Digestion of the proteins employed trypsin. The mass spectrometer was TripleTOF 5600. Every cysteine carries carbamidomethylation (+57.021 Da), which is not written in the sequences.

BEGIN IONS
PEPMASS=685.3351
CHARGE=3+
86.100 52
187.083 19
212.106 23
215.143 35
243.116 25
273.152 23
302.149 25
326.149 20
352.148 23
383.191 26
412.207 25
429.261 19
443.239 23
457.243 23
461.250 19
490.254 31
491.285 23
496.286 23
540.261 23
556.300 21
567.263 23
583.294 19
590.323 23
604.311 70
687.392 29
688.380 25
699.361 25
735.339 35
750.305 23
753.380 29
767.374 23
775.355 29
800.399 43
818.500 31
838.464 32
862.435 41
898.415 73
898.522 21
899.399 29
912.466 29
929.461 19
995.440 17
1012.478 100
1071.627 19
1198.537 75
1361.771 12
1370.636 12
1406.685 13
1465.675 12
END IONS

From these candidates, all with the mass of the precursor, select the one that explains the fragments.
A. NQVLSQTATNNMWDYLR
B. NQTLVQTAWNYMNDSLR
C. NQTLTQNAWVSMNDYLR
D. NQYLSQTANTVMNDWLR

NQTLVQTAWNYMNDSLR (B). How many b and y ions does each candidate match? 0 for A, 8 for B, 3 for C and 1 for D.

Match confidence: 99%
Peak labels: 86.100 = L/I immonium, 326.149 = b3-H2O, 457.243 = b4, 490.254 = y4, 556.300 = b5, 604.311 = y5, 735.339 = y6, 898.415 = y7, 995.440 = y8-NH3, 1198.537 = y9, 1370.636 = y11